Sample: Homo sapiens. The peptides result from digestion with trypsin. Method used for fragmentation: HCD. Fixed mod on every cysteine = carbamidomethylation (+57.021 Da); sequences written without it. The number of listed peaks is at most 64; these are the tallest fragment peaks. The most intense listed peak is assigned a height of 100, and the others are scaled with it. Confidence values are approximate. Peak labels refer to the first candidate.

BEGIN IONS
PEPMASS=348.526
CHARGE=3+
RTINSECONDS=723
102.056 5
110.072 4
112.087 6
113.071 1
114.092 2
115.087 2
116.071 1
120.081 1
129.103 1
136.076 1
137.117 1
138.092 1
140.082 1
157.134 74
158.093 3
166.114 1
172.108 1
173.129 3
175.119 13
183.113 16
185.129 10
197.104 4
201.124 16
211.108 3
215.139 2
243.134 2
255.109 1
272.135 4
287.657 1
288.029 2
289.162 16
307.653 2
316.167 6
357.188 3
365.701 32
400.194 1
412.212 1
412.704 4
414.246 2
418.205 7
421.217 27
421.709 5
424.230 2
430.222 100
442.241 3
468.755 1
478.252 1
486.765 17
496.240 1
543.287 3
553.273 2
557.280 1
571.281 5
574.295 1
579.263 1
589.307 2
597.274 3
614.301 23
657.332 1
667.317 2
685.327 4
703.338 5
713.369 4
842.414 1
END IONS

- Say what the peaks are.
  [(102.056, "Imm-E"), (112.087, "Imm-R-NH3"), (157.134, "a2"), (158.093, "y1-NH3"), (175.119, "y1"), (185.129, "b2"), (215.139, "int. IE-CO"), (243.134, "int. IE"), (272.135, "y2-NH3"), (287.657, "y4^2+"), (289.162, "y2"), (307.653, "y5-NH3^2+"), (316.167, "y5^2+"), (357.188, "y6-NH3^2+"), (365.701, "y6^2+"), (400.194, "y3-H2O"), (418.205, "y3"), (421.217, "y7-H2O^2+"), (421.709, "y7-NH3^2+"), (430.222, "y7^2+"), (442.241, "int. EVGR"), (478.252, "y8-NH3^2+"), (486.765, "y8^2+"), (557.280, "y4-NH3"), (614.301, "y5-NH3"), (713.369, "y6-NH3"), (842.414, "y7-NH3")]

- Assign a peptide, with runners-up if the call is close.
  AIEVGRENR [0.99]